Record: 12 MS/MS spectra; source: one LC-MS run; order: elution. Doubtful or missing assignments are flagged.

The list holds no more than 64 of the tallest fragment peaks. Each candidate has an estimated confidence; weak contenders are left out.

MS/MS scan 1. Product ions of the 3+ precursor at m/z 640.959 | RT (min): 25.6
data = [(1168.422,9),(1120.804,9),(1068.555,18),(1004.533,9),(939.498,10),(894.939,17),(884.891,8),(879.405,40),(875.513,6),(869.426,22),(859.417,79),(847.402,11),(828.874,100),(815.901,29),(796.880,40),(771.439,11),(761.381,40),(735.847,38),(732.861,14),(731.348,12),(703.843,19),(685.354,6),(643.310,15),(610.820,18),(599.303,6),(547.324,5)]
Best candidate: YTGEGESEEAK(me)EGM(ox)FVK [25%]; YTGEGESEEAKE(me)GM(ox)FVK [10%]
The peaks do not settle the modification site.
Precursor neutral mass: 1919.855 Da
What each peak is (best match):
ion	m/z
y10^2+	599.303
y13^2+	735.847
y15-64^2+	796.880
y15^2+	828.874
y16-64^2+	847.402
y16^2+	879.405
y8	939.498
y9	1068.555

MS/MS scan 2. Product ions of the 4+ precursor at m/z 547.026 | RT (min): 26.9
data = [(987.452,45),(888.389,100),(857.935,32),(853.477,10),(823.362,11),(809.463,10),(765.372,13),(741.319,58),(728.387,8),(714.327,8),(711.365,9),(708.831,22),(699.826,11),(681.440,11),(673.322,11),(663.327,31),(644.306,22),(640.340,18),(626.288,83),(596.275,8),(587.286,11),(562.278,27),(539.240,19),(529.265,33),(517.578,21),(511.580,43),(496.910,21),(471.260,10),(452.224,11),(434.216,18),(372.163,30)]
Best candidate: AHYVGKLEN(deam)GKVFDSSYNR [90%]
Modifications: deamidation on N9; Formula: C97H145N27O31; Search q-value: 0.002; Precursor neutral mass: 2184.075 Da
What each peak is:
ion	m/z
b3	372.163
y3-18	434.216
y3	452.224
y18^4+	529.265
y5	626.288
b12-18^2+	640.340
y11^2+	644.306
y12-18^2+	699.826
y12^2+	708.831
y6	741.319
y13^2+	765.372
y15^2+	857.935
y7	888.389
y8	987.452

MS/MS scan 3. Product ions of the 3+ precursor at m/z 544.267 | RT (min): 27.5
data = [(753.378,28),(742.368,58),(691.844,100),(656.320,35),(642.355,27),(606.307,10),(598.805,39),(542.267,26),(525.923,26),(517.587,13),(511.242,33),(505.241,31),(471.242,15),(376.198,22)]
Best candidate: FTADLSDKFC(cam)K(me)ER [60%]; FTADLSDKFC(cam)KE(me)R [25%]
The peaks do not settle the modification site.
Precursor neutral mass: 1629.779 Da
What each peak is (best match):
ion	m/z
y8^2+	542.267
y9^2+	598.805
y4	606.307
y10^2+	656.320
y11^2+	691.844
y12^2+	742.368
y5	753.378

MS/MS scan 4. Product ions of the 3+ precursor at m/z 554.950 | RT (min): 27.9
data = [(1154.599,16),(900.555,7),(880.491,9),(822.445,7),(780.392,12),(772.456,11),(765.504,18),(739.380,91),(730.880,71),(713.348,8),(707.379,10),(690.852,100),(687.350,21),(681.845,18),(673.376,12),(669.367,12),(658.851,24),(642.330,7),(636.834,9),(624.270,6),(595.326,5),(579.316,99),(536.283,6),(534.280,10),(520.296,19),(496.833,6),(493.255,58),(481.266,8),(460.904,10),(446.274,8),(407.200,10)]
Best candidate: unassigned
Precursor neutral mass: 1661.828 Da

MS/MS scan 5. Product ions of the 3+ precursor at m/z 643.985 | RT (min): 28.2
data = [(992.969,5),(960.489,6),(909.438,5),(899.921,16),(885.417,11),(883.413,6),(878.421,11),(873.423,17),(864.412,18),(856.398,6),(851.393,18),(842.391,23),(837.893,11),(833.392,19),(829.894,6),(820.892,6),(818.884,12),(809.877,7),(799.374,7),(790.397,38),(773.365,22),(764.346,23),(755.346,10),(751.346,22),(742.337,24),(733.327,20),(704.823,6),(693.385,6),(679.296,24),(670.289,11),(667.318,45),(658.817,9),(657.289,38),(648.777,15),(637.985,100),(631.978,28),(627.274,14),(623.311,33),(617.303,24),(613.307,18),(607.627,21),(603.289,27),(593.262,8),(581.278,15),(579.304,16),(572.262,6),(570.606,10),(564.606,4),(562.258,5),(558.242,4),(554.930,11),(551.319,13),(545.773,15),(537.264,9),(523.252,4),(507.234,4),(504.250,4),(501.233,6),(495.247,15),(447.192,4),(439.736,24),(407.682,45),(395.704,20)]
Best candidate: LASIGLENTEANRQAYR plus an aluminium ion in place of three protons (+23.958 Da), site not determined [40%]
Precursor neutral mass: 1928.933 Da
What each peak is:
ion	m/z
y6-17^2+	395.704
y7^2+	439.736
y8-18^2+	495.247
y8^2+	504.250
y9-18^2+	545.773
y10-17^2+	603.289
p-18^3+	637.985
y11-18^2+	679.296
y5	693.385
y13-18^2+	764.346
y13^2+	773.365
y6-17	790.397
y14-18^2+	820.892
y14^2+	829.894
y15-18^2+	864.412
y15^2+	873.423
b16^2+	878.421
y16-18^2+	899.921

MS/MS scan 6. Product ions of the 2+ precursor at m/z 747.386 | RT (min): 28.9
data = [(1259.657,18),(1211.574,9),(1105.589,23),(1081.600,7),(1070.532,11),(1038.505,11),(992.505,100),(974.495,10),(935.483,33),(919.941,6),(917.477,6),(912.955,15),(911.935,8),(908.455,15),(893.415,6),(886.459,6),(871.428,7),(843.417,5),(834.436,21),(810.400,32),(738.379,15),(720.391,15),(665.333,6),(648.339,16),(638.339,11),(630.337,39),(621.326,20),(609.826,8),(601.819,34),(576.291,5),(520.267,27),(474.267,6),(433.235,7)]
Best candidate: FAGP(ox)LGTNSISTNAK [45%]
Precursor neutral mass: 1492.757 Da
What each peak is:
ion	m/z
y4	433.235
y5	520.267
y12^2+	609.826
y13^2+	638.339
y14-17^2+	665.333
y7	720.391
p-18^2+	738.379
y8	834.436
y9-18	917.477
y9	935.483
b10	974.495
y10	992.505
y11	1105.589

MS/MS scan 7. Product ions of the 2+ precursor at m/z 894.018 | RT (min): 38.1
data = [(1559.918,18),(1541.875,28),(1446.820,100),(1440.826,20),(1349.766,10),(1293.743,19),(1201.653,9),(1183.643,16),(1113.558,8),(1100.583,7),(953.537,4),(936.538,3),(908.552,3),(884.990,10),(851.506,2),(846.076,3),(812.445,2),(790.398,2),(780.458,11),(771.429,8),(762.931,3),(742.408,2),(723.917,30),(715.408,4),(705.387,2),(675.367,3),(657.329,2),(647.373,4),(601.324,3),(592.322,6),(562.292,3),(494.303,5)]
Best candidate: VQLPGGERVPFLFTVK [90%]
Modifications: none; Formula: C85H135N21O21; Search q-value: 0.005; Precursor neutral mass: 1786.021 Da
What each peak is:
ion	m/z
y4	494.303
b12^2+	647.373
y13-17^2+	715.408
y13^2+	723.917
b14-17^2+	762.931
b14^2+	771.429
y14^2+	780.458
b15-17^2+	812.445
y7	851.506
b9	936.538
b12	1293.743
y12	1349.766
b13	1440.826
y13	1446.820
b14	1541.875
y14	1559.918

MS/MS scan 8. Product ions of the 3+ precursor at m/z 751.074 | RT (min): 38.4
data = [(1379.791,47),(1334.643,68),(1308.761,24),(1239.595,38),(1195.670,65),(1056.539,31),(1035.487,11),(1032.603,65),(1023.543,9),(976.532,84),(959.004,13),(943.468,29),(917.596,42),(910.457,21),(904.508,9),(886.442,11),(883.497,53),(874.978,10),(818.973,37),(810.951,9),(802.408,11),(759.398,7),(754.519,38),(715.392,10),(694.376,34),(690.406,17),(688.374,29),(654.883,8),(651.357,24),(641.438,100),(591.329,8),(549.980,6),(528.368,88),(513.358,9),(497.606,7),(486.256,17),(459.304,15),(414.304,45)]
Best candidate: AVEWEEKALYDYLLNPK(me3)K [80%]; AVEWEEKALYDYLLNPKK(me3) [5%]
The peaks do not settle the modification site.
From protein: Cytochrome c-1 (CYTC-1, O23138); Organism: Arabidopsis thaliana; Precursor neutral mass: 2250.200 Da
What each peak is (best match):
ion	m/z
y3	414.304
y5	641.438
y15^3+	651.357
y10^2+	654.883
y11^2+	690.406
y16^3+	694.376
y6	754.519
y13^2+	818.973
y14-17^2+	874.978
y14^2+	883.497
b15-18^2+	910.457
y7	917.596
b8	943.468
y15^2+	976.532
y8	1032.603
b9	1056.539
y9	1195.670
y10	1308.761
b11	1334.643
y11	1379.791

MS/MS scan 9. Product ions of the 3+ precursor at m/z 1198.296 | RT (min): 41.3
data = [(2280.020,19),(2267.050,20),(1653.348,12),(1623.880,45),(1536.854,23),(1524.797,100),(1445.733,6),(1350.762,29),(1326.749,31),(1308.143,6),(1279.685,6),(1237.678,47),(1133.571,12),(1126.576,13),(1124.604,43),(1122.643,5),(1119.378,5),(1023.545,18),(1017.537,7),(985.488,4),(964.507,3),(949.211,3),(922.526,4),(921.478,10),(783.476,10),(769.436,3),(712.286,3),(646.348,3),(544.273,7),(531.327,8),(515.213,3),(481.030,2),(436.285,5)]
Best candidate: TISNQPPLKFSLPSDNTQSWLLTTYLDKDLR at M+1 [90%]
Modifications: none; Formula: C162H255N41O51; Precursor neutral mass: 3591.866 Da (M+1 peak)
What each peak is:
ion	m/z
internal-PSDNT	515.213
y4	531.327
b5	544.273
y5	646.348
y8	1023.545
y9	1124.604
y19^2+	1133.571
y10	1237.678
b12	1326.749
y11	1350.762
y26^2+	1524.797
y12	1536.854
y13	1623.880

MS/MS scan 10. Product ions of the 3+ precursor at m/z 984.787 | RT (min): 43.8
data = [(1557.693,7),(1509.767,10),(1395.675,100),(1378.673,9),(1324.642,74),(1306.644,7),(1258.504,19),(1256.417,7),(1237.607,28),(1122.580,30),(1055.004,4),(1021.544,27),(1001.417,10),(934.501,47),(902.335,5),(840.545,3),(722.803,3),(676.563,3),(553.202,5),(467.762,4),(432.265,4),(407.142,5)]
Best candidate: C(pam)SYQSFDVEQWLASDTSPYELSAVR [40%]
Precursor neutral mass: 2951.339 Da
What each peak is:
ion	m/z
b3-18	407.142
y4	432.265
b4	553.202
b7	902.335
y8	934.501
b8	1001.417
y9	1021.544
y10	1122.580
y11	1237.607
b10	1258.504
y12-18	1306.644
y12	1324.642
y13	1395.675
b12	1557.693

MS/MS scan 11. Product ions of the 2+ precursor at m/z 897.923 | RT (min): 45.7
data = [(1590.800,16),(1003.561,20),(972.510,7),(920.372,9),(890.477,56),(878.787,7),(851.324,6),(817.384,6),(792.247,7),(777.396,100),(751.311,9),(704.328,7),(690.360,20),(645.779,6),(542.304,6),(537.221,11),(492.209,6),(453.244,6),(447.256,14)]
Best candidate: SSQSDDN(deam)GLISNC(cam)KLR [60%]; SSQ(deam)SDDNGLISNC(cam)KLR [15%]
Precursor neutral mass: 1793.831 Da
What each peak is (best match):
ion	m/z
y5	690.360
y6	777.396
y7	890.477
y8	1003.561

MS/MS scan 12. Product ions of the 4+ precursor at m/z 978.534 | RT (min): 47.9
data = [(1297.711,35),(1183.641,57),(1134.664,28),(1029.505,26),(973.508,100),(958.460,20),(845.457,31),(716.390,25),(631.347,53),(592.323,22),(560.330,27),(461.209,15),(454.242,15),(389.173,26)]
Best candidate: SSVDLPESVGVFGQQISLSLLKQSLNPLQDVAANISR at M+1 [60%]
Precursor neutral mass: 3910.107 Da (M+1 peak)
What each peak is:
ion	m/z
b4	389.173
y11^2+	592.323
y6	631.347
y8	845.457
y9	973.508
y11	1183.641
y12	1297.711

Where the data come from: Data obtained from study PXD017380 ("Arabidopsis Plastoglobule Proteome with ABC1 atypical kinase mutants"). Taxon: Arabidopsis thaliana. Sample conditions: strain: Col-0; time: 2.5 weeks growth; medium: soil, 16 hour photoperiod. Enzyme: trypsin. Instrument for these spectra: Q Exactive.